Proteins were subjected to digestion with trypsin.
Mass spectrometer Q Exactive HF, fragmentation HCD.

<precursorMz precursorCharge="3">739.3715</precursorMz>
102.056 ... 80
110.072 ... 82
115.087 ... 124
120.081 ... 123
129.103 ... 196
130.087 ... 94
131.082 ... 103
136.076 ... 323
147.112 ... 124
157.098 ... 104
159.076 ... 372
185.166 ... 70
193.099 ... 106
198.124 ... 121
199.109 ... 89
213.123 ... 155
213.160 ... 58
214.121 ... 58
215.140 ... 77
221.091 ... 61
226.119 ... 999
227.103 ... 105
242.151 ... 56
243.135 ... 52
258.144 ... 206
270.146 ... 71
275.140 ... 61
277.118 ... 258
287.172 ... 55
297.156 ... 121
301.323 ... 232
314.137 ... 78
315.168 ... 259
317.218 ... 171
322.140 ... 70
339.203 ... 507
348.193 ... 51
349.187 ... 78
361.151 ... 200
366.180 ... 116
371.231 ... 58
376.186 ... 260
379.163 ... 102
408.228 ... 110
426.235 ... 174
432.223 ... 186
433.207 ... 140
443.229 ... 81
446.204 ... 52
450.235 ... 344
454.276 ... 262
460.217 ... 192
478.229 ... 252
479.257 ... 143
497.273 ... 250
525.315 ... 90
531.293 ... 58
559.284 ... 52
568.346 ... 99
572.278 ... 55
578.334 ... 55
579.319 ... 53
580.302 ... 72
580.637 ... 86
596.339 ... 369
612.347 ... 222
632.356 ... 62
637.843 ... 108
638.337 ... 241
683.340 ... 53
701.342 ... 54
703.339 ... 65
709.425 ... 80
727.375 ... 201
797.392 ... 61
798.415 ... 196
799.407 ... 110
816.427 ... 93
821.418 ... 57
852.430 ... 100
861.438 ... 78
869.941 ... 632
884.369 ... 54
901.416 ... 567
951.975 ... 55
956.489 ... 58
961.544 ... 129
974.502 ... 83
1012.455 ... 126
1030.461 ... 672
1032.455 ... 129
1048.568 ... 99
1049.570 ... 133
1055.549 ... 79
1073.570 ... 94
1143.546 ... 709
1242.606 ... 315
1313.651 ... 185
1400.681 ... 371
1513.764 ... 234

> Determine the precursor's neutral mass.
It is 2215.093 Da, since (m/z − 1.00728) × 3 gives that value.

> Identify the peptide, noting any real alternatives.
TGVGYPQLSAVIECADSAHGLK
Assignment confidence: almost certain

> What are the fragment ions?
226.119	int PQ
1143.546	y11+
1030.461	y10+
869.941	y17++
901.416	y9+
339.203	int PQL
159.076	b2+
1400.681	y14+
596.339	int PQLSAV
450.235	a5+
136.076	immonium Y
1242.606	y12+
454.276	y4+
315.168	b4+
478.229	b5+
497.273	int PQLSA
1513.764	y15+
612.347	y6+
258.144	b3+
727.375	y7+
129.103	y1-H2O+
798.415	y8+
460.217	b5-H2O+
1313.651	y13+
426.235	int PQLS
317.218	y3+
1012.455	y10-H2O+
147.112	y1+
297.156	b4-H2O+
198.124	int PQ-CO
799.407	b8-NH3+
193.099	int GY-CO
157.098	int GV
131.082	a2+
1073.570	b11+
130.087	y1-NH3+
816.427	b8+
525.315	y5+
974.502	b10+
110.072	immonium H
102.056	immonium E
1055.549	b11-H2O+
861.438	y17-NH3++
215.140	int IE-CO
185.166	int VI-CO
703.339	b7+
221.091	int GY
371.231	int LSAV
213.160	int VI
956.489	b10-H2O+
214.121	int GVG
821.418	y16++
242.151	int QL
287.172	a4+
572.278	y11++
243.135	int IE
446.204	int GYPQ

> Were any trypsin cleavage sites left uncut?
There are none.

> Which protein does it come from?
GMP reductase 1 (Gmpr, Q9DCZ1), residues 192 to 213.

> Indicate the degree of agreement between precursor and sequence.
Taking 739.3720 as the calculated m/z, the error equals -0.7 ppm.